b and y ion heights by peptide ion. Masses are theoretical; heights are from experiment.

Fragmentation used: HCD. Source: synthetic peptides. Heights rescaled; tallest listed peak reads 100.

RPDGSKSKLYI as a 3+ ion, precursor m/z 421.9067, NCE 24
132.102;36% = y1,
254.161;5% = b2,
295.165;20% = y2,
321.172;4% = b6(2+),
364.688;2% = b7(2+),
369.188;33% = b3,
376.239;5% = y6(2+),
408.249;2% = y3,
419.755;3% = y7(2+),
426.210;7% = b4,
428.735;18% = b8(2+),
448.266;59% = y8(2+),
485.277;43% = b9(2+),
505.779;2% = y9(2+),
513.242;22% = b5,
536.344;2% = y4,
554.306;2% = y10(2+),
566.809;100% = b10(2+),
623.376;21% = y5,
641.337;4% = b6,
751.471;4% = y6,
856.464;2% = b8

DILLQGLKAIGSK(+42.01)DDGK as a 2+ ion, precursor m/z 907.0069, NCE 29
147.113;15% = y1,
204.134;95% = y2,
229.118;64% = b2,
319.161;63% = y3,
342.202;100% = b3,
434.188;26% = y4,
455.286;29% = b4,
604.294;7% = y5,
640.366;24% = b6,
691.326;8% = y6,
736.409;38% = y14(2+),
748.347;58% = y7,
792.951;28% = y15(2+),
849.493;17% = y16(2+),
861.431;22% = y8,
932.468;51% = y9,
952.583;22% = b9,
1060.563;29% = y10,
1065.667;21% = b10,
1173.647;10% = y11,
1230.669;44% = y12,
1358.727;14% = y13,
1494.853;9% = b14,
1609.880;21% = b15

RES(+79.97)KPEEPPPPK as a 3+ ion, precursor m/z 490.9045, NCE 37
147.113;20% = y1,
219.639;2% = y4(2+),
244.166;70% = y2,
268.166;13% = y5(2+),
286.151;42% = b2,
341.218;61% = y3,
404.173;3% = b6(2+),
438.271;49% = y4,
445.735;10% = y8(2+),
468.695;26% = b7(2+),
517.221;100% = b8(2+),
535.324;41% = y5,
565.748;18% = b9(2+),
581.244;4% = b4,
664.366;5% = y6,
678.297;3% = b5,
793.409;7% = y7,
807.340;1% = b6,
890.462;5% = y8,
1033.435;3% = b8

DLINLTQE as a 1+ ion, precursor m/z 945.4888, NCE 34
229.118;100% = b2,
276.119;34% = y2,
342.202;78% = b3,
377.167;28% = y3,
456.245;75% = b4,
490.251;5% = y4,
569.329;35% = b5,
604.294;2% = y5,
670.377;7% = b6